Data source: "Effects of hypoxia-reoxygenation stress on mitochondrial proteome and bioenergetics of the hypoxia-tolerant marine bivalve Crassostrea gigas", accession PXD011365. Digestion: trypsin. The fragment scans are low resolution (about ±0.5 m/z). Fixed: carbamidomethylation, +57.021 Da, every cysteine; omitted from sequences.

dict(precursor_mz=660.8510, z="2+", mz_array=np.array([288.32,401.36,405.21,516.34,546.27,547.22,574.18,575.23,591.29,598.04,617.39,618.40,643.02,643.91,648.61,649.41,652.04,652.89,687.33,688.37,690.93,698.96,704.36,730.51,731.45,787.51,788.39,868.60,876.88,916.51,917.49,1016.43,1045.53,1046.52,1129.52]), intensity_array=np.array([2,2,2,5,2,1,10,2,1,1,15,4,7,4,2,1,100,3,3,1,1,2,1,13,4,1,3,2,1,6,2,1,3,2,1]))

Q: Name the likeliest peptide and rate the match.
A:
#1 QFEWLTDIIR (confident)

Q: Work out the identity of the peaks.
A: {"y3 +IIR": 401.36, "y4 +D": 516.34, "y5 +T": 617.39, "y6 +L": 730.51, "y7 +W": 916.51, "y8 +E": 1045.53, "b3 +QFE": 405.21, "b4 +W": 591.29, "b5 +L": 704.36, "b4-NH3": 574.18, "b5-NH3": 687.33, "b6-NH3": 788.39, "prec-H2O^2": 652.04, "b4-NH3 isotope": 575.23, "y5 isotope": 618.40, "b5-NH3 isotope": 688.37, "y6 isotope": 731.45, "y7 isotope": 917.49, "y8 isotope": 1046.52}

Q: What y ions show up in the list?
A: y3, y4, y5, y6, y7 and y8.

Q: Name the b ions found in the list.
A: b3, b4 and b5.

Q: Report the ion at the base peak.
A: Ion prec-H2O^2 is the peak at m/z 652.04: the whole peptide after loss of water.